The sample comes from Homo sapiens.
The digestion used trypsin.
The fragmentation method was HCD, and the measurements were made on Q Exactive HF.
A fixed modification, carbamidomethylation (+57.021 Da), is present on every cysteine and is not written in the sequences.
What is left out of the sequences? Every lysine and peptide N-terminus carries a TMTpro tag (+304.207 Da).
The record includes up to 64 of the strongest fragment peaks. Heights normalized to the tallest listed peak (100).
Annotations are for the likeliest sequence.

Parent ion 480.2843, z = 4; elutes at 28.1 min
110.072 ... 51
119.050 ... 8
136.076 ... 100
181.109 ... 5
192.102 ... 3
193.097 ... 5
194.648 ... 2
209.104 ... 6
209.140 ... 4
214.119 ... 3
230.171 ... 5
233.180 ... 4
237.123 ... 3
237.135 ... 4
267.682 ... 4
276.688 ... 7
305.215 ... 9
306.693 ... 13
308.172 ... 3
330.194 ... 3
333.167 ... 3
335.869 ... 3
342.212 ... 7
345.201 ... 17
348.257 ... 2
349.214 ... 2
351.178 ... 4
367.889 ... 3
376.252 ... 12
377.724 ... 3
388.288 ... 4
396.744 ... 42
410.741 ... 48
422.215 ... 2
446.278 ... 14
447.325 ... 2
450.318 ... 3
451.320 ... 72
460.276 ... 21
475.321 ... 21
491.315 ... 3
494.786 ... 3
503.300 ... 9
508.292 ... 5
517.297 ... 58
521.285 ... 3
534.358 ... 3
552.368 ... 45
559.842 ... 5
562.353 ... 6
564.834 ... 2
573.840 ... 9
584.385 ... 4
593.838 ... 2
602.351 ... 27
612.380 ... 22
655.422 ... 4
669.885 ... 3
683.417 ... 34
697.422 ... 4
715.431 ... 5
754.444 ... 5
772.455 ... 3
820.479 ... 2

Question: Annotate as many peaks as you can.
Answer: 451.320 y1 +K, 552.368 y2 +T, 276.688 y2^2, 715.431 y3 +Y, 772.455 y4 +G, 376.252 b1 +A, 475.321 b2 +V, 612.380 b3 +H, 306.693 b3^2, 683.417 b4 +A, 342.212 b4^2, 820.479 b5 +H, 410.741 b5^2, 460.276 b6^2 +V, 517.297 b7^2 +N, 345.201 b7^3, 573.840 b8^2 +L, 602.351 b9^2 +G, 534.358 y2-18, 267.682 y2-18^2, 697.422 y3-18, 349.214 y3-18^2, 754.444 y4-18, 377.724 y4-18^2, 508.292 b7-18^2, 564.834 b8-18^2, 593.838 b9-17^2, 348.257 a1, 447.325 a2, 584.385 a3, 655.422 a4, 181.109 int(HA-28), 209.104 int(HA), 209.140 int(VH-28), 214.119 int(VN), 237.135 int(VH), 308.172 int(VHA), 351.178 int(HVN), 422.215 int(AHVN), 110.072 imm H, 136.076 imm Y, 305.215 whole tag

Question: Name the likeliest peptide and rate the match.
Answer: AVHAHVNLGYTK (confident)

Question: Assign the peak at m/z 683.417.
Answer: m/z 683.417 = b4; the first 4 residues (AVHA), charge 1+.